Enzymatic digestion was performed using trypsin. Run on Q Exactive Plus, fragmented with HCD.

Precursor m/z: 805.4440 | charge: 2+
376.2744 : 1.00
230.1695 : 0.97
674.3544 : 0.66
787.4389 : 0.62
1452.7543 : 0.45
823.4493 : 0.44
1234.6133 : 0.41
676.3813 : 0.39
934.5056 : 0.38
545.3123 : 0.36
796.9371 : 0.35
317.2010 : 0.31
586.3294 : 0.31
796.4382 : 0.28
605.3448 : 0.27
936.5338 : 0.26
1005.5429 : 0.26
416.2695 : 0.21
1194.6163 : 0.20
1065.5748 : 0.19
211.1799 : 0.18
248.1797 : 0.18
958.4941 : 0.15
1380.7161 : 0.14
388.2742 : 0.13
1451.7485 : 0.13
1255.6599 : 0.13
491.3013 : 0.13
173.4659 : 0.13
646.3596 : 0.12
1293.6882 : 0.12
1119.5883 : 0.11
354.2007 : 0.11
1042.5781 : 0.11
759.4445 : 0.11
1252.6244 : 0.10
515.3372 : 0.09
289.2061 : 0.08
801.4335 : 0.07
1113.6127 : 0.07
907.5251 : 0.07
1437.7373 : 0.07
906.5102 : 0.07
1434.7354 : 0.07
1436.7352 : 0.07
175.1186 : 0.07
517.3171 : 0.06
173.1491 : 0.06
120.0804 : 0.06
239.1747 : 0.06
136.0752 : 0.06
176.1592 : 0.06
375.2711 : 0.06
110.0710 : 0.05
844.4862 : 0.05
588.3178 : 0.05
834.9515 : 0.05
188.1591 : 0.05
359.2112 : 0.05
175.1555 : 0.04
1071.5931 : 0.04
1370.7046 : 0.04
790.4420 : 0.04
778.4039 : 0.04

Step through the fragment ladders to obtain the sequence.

The precursor ion (m/z 805.4440, charge 2+) has a neutral mass of 1608.873 Da.

Reading from the C-terminal end, the y series starts at water plus a proton (19.018):
y1 376.2744: +357.2566 = K(+229.16)
y2 491.3013: +115.0269 = D
y3 605.3448: +114.0435 = N
y4 676.3813: +71.0365 = A
y5 823.4493: +147.0680 = F
y6 936.5338: +113.0845 = L/I
y7 1065.5748: +129.0410 = E
y8 1194.6163: +129.0415 = E
y9 1293.6882: +99.0719 = V
Beyond the last y ion, up to the whole peptide (MH+): 316.19 = S with the terminal +229.16

The b ladder begins at 1.007 (a proton) and is read from the N-terminus:
b1 317.2010: +316.1937 = S with the terminal +229.16
b2 416.2695: +99.0685 = V
b3 545.3123: +129.0428 = E
b4 674.3544: +129.0421 = E
b5 787.4389: +113.0845 = L/I
b6 934.5056: +147.0667 = F
b7 1005.5429: +71.0373 = A
b8 1119.5883: +114.0454 = N
b9 1234.6133: +115.0250 = D
Taking water and the last b ion from MH+ leaves 357.26 = K(+229.16)

Sequence matched: [TMT6plex]-SVEELFANDK[TMT6plex] (theoretical mass 1608.876 Da). The steps do not tell L from I, so the letters chosen there are not shown by the ladders.

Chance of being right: 99%
What each peak is:
376.2744,y1
491.3013,y2
605.3448,y3
676.3813,y4
823.4493,y5
936.5338,y6
1065.5748,y7
1194.6163,y8
1293.6882,y9
317.2010,b1
416.2695,b2
545.3123,b3
674.3544,b4
787.4389,b5
934.5056,b6
1005.5429,b7
1119.5883,b8
1234.6133,b9
588.3178,y3-NH3
289.2061,a1
388.2742,a2
517.3171,a3
646.3596,a4
759.4445,a5
906.5102,a6
796.4382,parent-H2O++
796.9371,parent-NH3++
120.0804,Imm-F
230.1695,cleaved tag